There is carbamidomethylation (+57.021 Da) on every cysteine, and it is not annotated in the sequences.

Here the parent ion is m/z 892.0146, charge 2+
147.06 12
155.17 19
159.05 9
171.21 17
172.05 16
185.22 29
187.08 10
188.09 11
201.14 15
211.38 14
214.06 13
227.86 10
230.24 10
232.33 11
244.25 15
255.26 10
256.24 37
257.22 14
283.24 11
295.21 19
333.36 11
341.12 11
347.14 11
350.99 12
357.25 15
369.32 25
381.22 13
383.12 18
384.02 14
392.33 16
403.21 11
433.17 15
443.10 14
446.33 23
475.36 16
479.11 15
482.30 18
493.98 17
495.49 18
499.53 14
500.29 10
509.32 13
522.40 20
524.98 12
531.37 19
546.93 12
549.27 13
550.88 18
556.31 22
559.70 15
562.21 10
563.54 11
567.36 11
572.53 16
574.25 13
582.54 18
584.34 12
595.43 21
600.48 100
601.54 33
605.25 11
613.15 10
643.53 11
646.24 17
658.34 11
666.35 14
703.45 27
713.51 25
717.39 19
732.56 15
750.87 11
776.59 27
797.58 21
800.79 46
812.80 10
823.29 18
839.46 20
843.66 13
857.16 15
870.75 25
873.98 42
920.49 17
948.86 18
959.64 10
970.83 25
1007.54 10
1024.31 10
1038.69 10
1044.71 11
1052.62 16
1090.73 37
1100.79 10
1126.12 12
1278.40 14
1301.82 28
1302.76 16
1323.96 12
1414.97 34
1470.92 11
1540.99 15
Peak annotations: 147.06 is y1; 185.22 is b2; 256.24 is b3; 333.36 is y3; 369.32 is b4; 446.33 is y4; 482.30 is b5; 600.48 is y6; 601.54 is y6 isotope; 713.51 is y7; 970.83 is y10; 1052.62 is b11-H2O; 1301.82 is y13; 1302.76 is y13 isotope; 1414.97 is y14
Proposed sequence: ALALLSDEGLSLPGISVK, probability 99%
PTMs: none; Molecular formula: C80H139N19O26; Monoisotopic mass: 1782.0139 Da; Bonds covered: 10 of 17; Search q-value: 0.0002; Precursor neutral mass: 1782.015 Da; Residues the ladder does not order: A1-L2, S6-E8, G9-S11, P13-G14, S16-V17

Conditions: The digest was prepared with trypsin. Which fragmentation method? HCD. MS2 resolution: low (0.5 m/z tolerance).